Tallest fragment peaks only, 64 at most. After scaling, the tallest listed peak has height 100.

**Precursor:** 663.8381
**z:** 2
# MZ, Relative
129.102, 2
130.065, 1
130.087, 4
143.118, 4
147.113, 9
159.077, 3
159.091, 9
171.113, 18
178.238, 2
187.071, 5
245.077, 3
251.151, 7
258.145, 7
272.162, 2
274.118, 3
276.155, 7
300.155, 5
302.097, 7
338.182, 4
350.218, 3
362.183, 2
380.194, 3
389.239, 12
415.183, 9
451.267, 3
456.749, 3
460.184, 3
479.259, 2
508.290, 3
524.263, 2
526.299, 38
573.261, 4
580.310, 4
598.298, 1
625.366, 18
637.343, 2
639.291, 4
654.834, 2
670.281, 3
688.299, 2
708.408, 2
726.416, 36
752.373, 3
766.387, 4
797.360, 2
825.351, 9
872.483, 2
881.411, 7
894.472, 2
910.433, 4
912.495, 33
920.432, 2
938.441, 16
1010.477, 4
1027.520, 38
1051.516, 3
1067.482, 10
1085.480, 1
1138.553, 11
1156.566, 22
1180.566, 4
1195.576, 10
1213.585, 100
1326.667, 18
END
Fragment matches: 147.11 y1 +K | 276.16 y2 +E | 389.24 y3 +L | 526.30 y4 +H | 625.37 y5 +V | 726.42 y6 +T | 912.50 y7 +W | 456.75 y7(2+) | 1027.52 y8 +D | 1156.57 y9 +E | 1213.59 y10 +G | 171.11 b2 +IG | 300.16 b3 +E | 415.18 b4 +D | 938.44 b8 | 1051.52 b9 +L | 1180.57 b10 +E | 129.10 y1-18 | 130.09 y1-17 | 258.15 y2-18 | 508.29 y4-18 | 708.41 y6-18 | 1138.55 y9-18 | 1195.58 y10-18 | 920.43 b8-18 | 143.12 a2 | 272.16 a3 | 654.83 prec-18(2+) | 1326.67 prec | 159.08 int. GE-28 | 187.07 int. GE | 245.08 int. ED | 251.15 int. HL | 302.10 int. GED | 338.18 int. TVH | 350.22 int. VHL | 362.18 int. HLE-18 | 380.19 int. HLE | 451.27 int. TVHL | 479.26 int. VHLE | 524.26 int. WTVH | 159.09 Imm-W
Best match: IGEDWTVHLEK
Match probability: 99%
Other possibilities: none close
Mods: none; Theoretical neutral mass: 1325.6616 Da; Mass error: +0.1 ppm; Bonds covered: 10 of 10; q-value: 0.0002; Residues the ladder does not order: none

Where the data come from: Species in the dataset: Spodoptera frugiperda and Trichoplusia ni. Sample conditions: strain: High Five; material: cells; extract: tryptic peptides, high pH reversed-phase prefractionated; method: MaxQuant Andromeda peak list, HCD FTMS. Digestion was done with trypsin. The peak lists were processed by MaxQuant, which moves fragments of known charge to their 1+ m/z.